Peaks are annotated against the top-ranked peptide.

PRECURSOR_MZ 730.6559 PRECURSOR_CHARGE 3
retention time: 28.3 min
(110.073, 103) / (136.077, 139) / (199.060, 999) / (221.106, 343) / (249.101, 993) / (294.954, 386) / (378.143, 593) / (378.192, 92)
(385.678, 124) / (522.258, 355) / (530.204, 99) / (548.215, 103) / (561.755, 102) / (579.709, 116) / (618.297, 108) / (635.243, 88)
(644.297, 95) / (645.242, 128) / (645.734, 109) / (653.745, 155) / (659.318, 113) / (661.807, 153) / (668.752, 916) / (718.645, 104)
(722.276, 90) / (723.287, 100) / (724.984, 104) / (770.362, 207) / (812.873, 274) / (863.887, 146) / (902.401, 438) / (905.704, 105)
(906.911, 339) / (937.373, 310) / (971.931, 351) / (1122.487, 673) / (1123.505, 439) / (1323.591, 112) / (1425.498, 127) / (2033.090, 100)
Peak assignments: y6 (522.258), y7 +H (659.318), y9 +DQ (902.401), y11 +GY (1122.487), y11(2+) (561.755), y12(2+) +L (618.297), y13(2+) +S (661.807), y16(2+) +SSQ (812.873), y18(2+) +ST (906.911), b2 +[Gln->pyro-Glu]-QH (249.101), b3 +E (378.143), y8-NH3 (770.362), y8-NH3(2+) (385.678), b5-H2O (548.215), b6-H2O (635.243), b7-H2O (722.276), b9-H2O (937.373), a2 (221.106), parent-NH3(3+) (724.984), H immonium (110.073), Y immonium (136.077)
First choice: [Gln->pyro-Glu]-QHESTSSQSLGYDQHGSSSGK
How sure: 0.99
Elemental formula: C88H132N28O38 | Monoisotopic mass: 2188.9257 Da | Precursor error: +9.2 ppm | Taxon: Homo sapiens | Residues whose order the peaks leave open: Q1-H2, S4-T5, S6-Q8, G11-Y12, D13-Q14, G16-K21

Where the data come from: The sample analysed here came from Homo sapiens. Which fragmentation method? HCD.